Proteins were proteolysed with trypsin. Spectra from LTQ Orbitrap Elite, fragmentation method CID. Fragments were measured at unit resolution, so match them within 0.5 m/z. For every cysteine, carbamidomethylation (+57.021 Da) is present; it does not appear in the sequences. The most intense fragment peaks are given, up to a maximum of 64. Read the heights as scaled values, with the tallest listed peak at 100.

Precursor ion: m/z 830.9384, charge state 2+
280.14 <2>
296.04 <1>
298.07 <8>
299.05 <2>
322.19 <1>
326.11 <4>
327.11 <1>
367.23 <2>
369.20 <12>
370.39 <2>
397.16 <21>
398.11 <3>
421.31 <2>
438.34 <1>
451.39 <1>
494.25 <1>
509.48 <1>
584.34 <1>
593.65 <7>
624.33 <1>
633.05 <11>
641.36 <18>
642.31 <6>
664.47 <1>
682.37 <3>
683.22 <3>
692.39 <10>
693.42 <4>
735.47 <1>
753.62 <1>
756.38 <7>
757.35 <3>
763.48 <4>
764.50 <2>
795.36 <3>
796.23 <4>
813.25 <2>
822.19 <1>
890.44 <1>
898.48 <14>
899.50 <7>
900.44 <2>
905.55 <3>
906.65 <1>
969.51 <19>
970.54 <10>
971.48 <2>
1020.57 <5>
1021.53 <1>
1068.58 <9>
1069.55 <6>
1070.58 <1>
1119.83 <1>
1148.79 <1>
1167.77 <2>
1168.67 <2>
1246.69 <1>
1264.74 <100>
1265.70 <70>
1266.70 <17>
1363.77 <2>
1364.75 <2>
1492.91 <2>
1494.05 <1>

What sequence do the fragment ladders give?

The precursor is at m/z 830.9384, its charge is 2+, and its neutral mass is 1659.862 Da.

y ladder, read from the C-terminal end, beginning with water plus a proton (19.018):
y2 322.19: +303.17 = possibly F + R, or M(+15.99) + R (order not shown)
y3 421.31: +99.12 = V
y4 584.34: +163.03 = Y
y5 641.36: +57.02 = G
y6 756.38: +115.02 = D
y8 898.48: +142.10 = maybe A + A
y9 969.51: +71.03 = A
y10 1068.58: +99.07 = V
y11 1167.77: +99.19 = V
y12 1264.74: +96.97 = P
Remaining mass between the last y ion and MH+: 396.13 = residues left unassigned

From the N-terminus, the b series, with one proton (1.007) as its origin:
b 298.07: +297.06 = possibly C(+57.02) + H (order not shown)
b 397.16: +99.09 = V
b 692.39: +295.23 = residues left unassigned
b 763.48: +71.09 = A
b 905.55: +142.07 = maybe A + A
b 1020.57: +115.02 = D

Result: [297.06]VPVVA[142.07]DGYV[303.17], incomplete where a mass is shown.

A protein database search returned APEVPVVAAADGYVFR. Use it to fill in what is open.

The gap of 297.06 is APE, calculated 297.132.
The gap of 142.07 is AA, calculated 142.074.
The gap of 303.17 is FR, calculated 303.170.
Whole peptide: calculated 1659.862 Da, measured 1659.862.

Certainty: very strong, 99%
What each peak is: 322.19 is y2, 421.31 is y3, 584.34 is y4, 641.36 is y5, 756.38 is y6, 898.48 is y8, 969.51 is y9, 1068.58 is y10, 1167.77 is y11, 1264.74 is y12, 633.05 is y12++, 682.37 is y13++, 795.36 is y15++, 298.07 is b3, 397.16 is b4, 692.39 is b7, 763.48 is b8, 905.55 is b10, 1020.57 is b11, 280.14 is b3-H2O, 369.20 is a4, 398.11 is b4 iso1, 642.31 is y5 iso1, 693.42 is b7 iso1, 757.35 is y6 iso1, 764.50 is b8 iso1, 899.50 is y8 iso1, 906.65 is b10 iso1, 970.54 is y9 iso1, 1021.53 is b11 iso1, 1069.55 is y10 iso1, 1265.70 is y12 iso1